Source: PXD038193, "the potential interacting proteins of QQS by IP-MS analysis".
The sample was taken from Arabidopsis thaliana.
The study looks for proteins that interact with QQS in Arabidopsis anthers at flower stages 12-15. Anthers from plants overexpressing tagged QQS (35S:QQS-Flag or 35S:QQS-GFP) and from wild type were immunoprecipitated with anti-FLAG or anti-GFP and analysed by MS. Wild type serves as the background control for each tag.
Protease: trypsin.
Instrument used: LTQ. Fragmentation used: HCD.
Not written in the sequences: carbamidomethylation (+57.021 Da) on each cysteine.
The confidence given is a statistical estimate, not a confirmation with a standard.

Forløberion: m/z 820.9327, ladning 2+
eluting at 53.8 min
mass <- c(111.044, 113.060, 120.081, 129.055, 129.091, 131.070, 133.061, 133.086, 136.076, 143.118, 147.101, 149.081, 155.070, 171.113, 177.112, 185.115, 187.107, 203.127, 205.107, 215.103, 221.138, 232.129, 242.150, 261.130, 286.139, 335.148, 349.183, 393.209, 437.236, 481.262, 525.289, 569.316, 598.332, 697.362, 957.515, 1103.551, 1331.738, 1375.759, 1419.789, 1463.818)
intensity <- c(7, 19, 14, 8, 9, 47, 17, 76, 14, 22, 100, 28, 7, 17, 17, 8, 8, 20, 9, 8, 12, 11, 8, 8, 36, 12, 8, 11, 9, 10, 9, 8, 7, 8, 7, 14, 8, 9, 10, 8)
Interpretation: GLDVDALFISHIQVN
Reliability: 0.85
Close rivals: none of these - 0.15
Matched intensity: 21%
Interpreted peaks:
- b3, 286.139
- a2, 143.118
- y1, 133.061
- b2, 171.113
- imm F, 120.081
- y2, 232.129
- y2-17, 215.103
- y6, 697.362
- y8, 957.515